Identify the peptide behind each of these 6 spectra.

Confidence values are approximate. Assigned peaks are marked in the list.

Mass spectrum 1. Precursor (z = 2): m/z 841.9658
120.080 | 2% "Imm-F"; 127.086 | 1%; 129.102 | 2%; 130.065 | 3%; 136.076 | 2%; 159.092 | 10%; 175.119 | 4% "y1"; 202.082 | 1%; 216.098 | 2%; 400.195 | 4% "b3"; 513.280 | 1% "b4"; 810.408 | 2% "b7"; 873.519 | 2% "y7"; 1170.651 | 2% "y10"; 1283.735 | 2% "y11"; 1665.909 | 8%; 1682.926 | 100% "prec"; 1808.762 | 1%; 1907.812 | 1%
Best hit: RQDLPAEPLVLFER
Estimated probability: 0.90
Other possibilities: nothing close

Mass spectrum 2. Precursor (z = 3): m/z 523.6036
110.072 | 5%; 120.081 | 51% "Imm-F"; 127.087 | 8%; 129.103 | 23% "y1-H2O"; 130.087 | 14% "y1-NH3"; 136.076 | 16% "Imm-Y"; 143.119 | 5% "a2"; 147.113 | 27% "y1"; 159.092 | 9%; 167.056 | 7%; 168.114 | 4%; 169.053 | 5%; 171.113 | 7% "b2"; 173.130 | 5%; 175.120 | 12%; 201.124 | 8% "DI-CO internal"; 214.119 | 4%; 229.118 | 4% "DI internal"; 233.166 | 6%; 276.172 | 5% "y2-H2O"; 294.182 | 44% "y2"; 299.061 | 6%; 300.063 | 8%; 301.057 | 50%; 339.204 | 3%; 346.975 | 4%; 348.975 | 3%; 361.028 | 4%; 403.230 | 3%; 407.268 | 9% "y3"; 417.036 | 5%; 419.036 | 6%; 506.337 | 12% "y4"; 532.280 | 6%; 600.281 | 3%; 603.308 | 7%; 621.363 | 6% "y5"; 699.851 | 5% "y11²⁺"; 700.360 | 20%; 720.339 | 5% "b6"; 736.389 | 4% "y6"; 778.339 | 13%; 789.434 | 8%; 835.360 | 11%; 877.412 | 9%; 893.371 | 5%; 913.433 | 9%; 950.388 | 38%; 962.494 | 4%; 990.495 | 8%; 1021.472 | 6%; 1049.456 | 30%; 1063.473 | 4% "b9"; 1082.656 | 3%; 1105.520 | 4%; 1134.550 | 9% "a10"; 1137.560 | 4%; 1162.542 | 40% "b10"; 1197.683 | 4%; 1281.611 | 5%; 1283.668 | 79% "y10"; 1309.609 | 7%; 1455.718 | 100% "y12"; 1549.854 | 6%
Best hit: IGDYRDIDDVLFK
Estimated probability: 0.99
Other possibilities: nothing close

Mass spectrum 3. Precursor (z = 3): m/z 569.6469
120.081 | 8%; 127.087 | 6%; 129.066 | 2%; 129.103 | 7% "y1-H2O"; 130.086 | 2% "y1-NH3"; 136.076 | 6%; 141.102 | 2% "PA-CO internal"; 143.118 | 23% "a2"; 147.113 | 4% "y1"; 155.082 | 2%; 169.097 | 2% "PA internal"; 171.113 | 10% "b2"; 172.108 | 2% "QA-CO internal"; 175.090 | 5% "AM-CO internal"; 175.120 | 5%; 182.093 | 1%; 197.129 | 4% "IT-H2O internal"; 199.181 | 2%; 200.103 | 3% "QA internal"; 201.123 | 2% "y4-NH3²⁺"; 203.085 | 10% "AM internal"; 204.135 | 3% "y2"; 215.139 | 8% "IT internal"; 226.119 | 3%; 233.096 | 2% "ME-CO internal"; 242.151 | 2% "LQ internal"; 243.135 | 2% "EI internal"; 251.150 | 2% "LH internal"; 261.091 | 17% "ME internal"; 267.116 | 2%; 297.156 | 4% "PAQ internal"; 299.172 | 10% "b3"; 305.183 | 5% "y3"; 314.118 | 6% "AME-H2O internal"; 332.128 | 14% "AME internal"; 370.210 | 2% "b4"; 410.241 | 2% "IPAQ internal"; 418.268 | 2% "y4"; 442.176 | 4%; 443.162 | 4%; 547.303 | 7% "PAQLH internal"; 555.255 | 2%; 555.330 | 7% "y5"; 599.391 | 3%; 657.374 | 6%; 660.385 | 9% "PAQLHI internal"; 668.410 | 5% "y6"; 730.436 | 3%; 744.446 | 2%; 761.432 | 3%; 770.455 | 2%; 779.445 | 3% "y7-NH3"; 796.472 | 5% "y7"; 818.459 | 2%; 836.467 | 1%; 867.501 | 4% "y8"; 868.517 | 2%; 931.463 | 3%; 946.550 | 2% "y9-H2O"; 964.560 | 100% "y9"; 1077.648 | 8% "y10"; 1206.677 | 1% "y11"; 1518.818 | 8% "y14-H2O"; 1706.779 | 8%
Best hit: GLQAMEIPAQLHITGK
Estimated probability: 0.99
Other possibilities: nothing close

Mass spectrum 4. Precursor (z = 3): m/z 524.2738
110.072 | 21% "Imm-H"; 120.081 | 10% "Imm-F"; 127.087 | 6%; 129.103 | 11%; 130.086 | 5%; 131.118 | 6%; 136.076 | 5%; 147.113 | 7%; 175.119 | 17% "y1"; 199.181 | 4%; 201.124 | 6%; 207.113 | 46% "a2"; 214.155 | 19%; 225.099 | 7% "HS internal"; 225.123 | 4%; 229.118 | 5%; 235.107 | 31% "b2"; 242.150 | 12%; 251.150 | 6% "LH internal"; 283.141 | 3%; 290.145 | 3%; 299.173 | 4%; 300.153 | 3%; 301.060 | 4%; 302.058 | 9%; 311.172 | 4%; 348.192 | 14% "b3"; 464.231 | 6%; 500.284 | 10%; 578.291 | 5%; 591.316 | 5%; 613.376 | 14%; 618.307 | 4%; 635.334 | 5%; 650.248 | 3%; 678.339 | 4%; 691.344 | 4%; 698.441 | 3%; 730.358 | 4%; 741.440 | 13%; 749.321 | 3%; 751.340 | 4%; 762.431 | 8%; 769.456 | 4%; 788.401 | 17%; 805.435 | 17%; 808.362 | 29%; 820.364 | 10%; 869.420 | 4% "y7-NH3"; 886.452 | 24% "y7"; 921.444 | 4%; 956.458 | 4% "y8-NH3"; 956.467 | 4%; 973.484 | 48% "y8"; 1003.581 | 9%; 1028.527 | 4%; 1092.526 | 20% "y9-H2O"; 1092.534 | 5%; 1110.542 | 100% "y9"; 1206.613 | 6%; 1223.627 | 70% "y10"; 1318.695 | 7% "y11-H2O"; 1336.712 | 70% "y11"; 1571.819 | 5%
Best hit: SFLLHSPQESNRR
Estimated probability: 0.99
Other possibilities: nothing close

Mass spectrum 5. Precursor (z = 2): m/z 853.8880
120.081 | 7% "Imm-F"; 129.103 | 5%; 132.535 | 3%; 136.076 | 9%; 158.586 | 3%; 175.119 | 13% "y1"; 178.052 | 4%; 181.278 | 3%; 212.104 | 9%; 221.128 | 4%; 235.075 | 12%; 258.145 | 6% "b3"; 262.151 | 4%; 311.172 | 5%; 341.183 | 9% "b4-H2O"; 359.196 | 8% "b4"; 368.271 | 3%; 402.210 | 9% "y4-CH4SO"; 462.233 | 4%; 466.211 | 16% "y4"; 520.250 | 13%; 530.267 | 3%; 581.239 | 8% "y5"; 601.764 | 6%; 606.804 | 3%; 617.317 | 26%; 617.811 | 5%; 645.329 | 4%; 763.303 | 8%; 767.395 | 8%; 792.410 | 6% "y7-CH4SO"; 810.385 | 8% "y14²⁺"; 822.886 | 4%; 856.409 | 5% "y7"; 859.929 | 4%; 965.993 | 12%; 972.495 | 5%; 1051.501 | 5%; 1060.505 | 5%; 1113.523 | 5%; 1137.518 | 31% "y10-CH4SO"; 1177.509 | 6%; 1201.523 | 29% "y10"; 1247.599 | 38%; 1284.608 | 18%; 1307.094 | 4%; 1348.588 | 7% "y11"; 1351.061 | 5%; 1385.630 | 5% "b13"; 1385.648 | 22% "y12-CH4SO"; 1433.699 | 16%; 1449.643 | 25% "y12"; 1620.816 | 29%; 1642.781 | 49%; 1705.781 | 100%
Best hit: SGITFSEEFKDSGM(ox)R
Estimated probability: 0.99
Other possibilities: nothing close

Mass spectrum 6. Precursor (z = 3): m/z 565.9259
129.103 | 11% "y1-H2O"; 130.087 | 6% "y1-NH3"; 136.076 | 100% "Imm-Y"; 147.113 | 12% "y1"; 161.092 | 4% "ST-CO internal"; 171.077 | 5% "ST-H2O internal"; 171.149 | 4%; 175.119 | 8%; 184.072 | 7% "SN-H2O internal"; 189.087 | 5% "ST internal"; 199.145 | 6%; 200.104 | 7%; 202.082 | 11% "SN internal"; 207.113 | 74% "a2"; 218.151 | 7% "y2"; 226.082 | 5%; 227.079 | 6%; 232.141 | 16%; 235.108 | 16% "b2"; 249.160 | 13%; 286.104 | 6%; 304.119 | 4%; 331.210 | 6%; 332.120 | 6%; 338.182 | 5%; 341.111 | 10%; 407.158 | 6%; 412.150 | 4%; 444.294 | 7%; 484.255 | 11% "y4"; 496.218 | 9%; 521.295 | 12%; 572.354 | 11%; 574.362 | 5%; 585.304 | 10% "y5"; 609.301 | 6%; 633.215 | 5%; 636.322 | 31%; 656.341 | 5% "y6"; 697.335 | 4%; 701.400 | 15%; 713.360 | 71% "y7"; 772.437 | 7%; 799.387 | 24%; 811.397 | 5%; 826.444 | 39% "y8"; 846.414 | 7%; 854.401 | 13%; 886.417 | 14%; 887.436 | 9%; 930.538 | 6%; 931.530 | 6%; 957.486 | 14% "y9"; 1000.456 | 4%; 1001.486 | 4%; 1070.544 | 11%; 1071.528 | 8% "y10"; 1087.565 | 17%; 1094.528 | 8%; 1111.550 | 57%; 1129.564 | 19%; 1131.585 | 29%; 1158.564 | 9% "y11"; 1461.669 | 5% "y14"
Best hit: AYSTDSNMLGATHEAK
Estimated probability: 0.99
Other possibilities: nothing close

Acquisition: Species sampled: Enterobacter cloacae. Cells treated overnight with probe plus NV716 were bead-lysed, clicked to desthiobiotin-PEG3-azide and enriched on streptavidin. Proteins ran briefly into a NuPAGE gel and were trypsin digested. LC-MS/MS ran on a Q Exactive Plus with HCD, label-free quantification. Digestion was done with trypsin. Mass spectrometer: Q Exactive Plus. Fragment peaks have been charge-reduced to 1+ wherever their charge could be determined.